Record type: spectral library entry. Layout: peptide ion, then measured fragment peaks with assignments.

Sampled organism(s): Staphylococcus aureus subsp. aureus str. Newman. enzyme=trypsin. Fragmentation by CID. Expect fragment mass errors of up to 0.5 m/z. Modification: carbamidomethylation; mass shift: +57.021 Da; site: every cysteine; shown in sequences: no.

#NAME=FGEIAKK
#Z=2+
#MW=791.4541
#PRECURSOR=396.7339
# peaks
- m=120.06;h=30
- m=128.99;h=13
- m=130.01;h=7
- m=147.09;h=14 [y1]
- m=177.07;h=15 [a2]
- m=187.12;h=8 [b2-H2O]
- m=200.19;h=8
- m=205.05;h=45 [b2]
- m=251.18;h=20
- m=252.08;h=11
- m=275.20;h=9 [y2]
- m=279.04;h=11
- m=280.09;h=7
- m=285.69;h=15
- m=300.23;h=5
- m=306.23;h=8 [a3]
- m=310.07;h=6
- m=323.22;h=15 [y6²⁺]
- m=328.24;h=8 [y3-H2O]
- m=334.17;h=44 [b3]
- m=338.87;h=10
- m=346.30;h=40 [y3]
- m=359.49;h=7
- m=363.40;h=5
- m=378.44;h=16
- m=379.21;h=14
- m=384.14;h=11
- m=384.91;h=12
- m=387.53;h=77 [prec-H2O²⁺]
- m=388.23;h=23
- m=390.20;h=11
- m=405.29;h=6
- m=419.26;h=12
- m=435.54;h=6
- m=441.33;h=6 [y4-H2O]
- m=447.20;h=14 [b4]
- m=456.21;h=6
- m=459.38;h=61 [y4]
- m=471.18;h=5
- m=482.04;h=9
- m=483.00;h=7
- m=490.44;h=9
- m=491.56;h=27
- m=492.38;h=7
- m=495.39;h=5
- m=499.58;h=8
- m=500.61;h=65
- m=501.40;h=12
- m=512.33;h=25
- m=513.34;h=33
- m=514.35;h=5
- m=518.27;h=18 [b5]
- m=549.18;h=7
- m=558.13;h=24
- m=558.95;h=8
- m=570.46;h=12
- m=588.42;h=75 [y5]
- m=627.52;h=15
- m=637.39;h=11
- m=645.49;h=100 [y6]
- m=646.39;h=15
- m=659.44;h=7
- m=660.44;h=22
- m=664.50;h=18
Probability correct: 99%

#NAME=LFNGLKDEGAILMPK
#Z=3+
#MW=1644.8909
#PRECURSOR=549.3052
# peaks
- m=233.22;h=7 [a2]
- m=244.23;h=4 [y2]
- m=261.12;h=8 [b2]
- m=375.25;h=8
- m=412.79;h=6
- m=455.71;h=5
- m=459.25;h=4 [b8²⁺]
- m=487.39;h=4 [y9²⁺]
- m=488.32;h=18 [y4]
- m=500.71;h=2
- m=501.64;h=3
- m=509.47;h=2
- m=514.12;h=3
- m=521.32;h=4
- m=523.31;h=5 [b10²⁺]
- m=528.47;h=4
- m=531.19;h=5
- m=532.26;h=3
- m=537.55;h=6
- m=538.34;h=3
- m=540.11;h=14
- m=541.37;h=3
- m=565.87;h=2
- m=570.60;h=2
- m=580.06;h=7
- m=581.12;h=2
- m=585.22;h=25
- m=587.48;h=4
- m=599.10;h=6
- m=601.35;h=9 [y5]
- m=604.40;h=2
- m=607.89;h=2 [y11²⁺]
- m=614.37;h=3
- m=622.67;h=5
- m=627.33;h=3
- m=631.13;h=3
- m=635.39;h=4
- m=636.34;h=19 [y12²⁺ or b12²⁺]
- m=637.11;h=5
- m=641.68;h=3
- m=644.68;h=3
- m=649.13;h=3
- m=651.82;h=3
- m=653.10;h=9
- m=657.37;h=13
- m=658.01;h=3
- m=661.06;h=3
- m=672.66;h=4
- m=673.86;h=3
- m=679.40;h=2
- m=680.74;h=9
- m=684.20;h=3
- m=684.97;h=5
- m=693.44;h=100 [y13²⁺]
- m=694.50;h=3
- m=701.91;h=3 [b13²⁺]
- m=726.69;h=3
- m=727.69;h=3
- m=729.19;h=9
- m=738.09;h=25
- m=758.22;h=4
- m=766.95;h=14 [y14²⁺]
- m=772.23;h=3
- m=1045.59;h=9 [b10]
Probability correct: 99%